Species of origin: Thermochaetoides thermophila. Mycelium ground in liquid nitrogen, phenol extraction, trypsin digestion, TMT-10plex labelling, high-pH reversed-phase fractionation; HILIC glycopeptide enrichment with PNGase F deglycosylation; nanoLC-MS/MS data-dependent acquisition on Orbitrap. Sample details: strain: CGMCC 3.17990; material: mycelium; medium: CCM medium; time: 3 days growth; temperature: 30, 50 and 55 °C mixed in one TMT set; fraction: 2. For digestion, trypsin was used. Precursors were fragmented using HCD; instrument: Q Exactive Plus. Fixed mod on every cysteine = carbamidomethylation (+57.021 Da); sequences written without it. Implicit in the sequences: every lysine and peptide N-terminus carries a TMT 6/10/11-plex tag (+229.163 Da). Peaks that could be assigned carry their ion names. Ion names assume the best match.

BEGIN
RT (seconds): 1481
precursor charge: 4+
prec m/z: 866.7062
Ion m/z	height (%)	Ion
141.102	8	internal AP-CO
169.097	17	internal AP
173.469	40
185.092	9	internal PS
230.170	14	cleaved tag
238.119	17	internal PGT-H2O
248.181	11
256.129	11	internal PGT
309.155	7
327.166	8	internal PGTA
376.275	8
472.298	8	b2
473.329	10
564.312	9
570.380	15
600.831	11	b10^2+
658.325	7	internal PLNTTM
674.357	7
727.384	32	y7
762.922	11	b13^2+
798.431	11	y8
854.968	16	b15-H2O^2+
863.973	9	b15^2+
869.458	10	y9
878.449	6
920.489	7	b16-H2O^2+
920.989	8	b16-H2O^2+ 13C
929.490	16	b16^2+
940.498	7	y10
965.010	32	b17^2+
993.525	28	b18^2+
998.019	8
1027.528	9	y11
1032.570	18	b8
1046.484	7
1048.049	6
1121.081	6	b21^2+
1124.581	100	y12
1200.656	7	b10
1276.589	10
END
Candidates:
- IEPGTAPHPAPLNTTMAGPTGVPSAAAPAQNAAR, highly likely
PTMs: only the fixed ones | Theoretical neutral mass: 3462.7881 Da | Mass error: +2.2 ppm | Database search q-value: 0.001 | Order taken from the database: I1-E2, P3-H8, P9-A10, P11-N13, P19-G21, P28-R34